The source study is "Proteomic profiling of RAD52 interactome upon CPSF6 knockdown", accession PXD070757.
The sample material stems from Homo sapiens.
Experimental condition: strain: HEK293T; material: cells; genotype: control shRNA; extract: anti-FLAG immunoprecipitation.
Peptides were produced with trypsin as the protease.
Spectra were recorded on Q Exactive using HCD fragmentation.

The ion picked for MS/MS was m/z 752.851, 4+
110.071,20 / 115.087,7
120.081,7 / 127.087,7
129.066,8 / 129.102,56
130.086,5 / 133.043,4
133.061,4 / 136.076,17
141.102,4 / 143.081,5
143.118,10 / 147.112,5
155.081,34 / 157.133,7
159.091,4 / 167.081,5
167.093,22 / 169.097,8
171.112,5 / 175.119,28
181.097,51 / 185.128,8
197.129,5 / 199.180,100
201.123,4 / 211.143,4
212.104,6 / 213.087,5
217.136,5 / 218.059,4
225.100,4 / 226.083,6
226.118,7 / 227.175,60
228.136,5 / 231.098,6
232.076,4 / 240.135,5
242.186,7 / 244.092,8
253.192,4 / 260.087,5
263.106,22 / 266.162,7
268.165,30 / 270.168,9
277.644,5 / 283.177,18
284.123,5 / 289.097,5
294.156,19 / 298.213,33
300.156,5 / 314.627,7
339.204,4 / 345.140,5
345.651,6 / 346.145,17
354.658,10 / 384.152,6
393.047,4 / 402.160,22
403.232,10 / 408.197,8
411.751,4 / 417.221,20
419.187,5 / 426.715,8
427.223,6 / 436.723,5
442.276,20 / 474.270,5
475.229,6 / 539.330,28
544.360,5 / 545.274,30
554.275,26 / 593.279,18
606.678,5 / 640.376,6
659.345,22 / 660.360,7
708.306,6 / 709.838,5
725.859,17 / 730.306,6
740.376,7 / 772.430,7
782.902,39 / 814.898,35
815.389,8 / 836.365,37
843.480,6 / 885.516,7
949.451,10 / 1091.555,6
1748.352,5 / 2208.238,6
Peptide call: [Carbamidomethyl]-HVNGQDQIVPGLYAC[Carbamidomethyl]GEAAC[Carbamidomethyl]ASVHGANR (35%); or H[Carbamidomethyl]VNGQDQIVPGLYAC[Carbamidomethyl]GEAAC[Carbamidomethyl]ASVHGANR (5%)
Measured neutral mass: 3007.375 Da
Fragment assignments (best match):
* 110.071 = Imm-H
* 133.043 = Imm-C(cam)
* 136.076 = Imm-Y
* 167.093 = a1+
* 175.119 = y1+
* 266.162 = a2+
* 268.165 = int(PGL)
* 277.644 = y5++
* 289.097 = int(AC[Carbamidomethyl]G)
* 294.156 = b2+
* 345.651 = b6-H2O++
* 346.145 = b6-NH3++
* 354.658 = b6++
* 408.197 = b3+
* 417.221 = y4+
* 475.229 = b8++
* 554.275 = y5+
* 593.279 = b5+
* 708.306 = b6+
* 730.306 = y14++
* 740.376 = y7+
* 836.365 = b7+
* 949.451 = b8+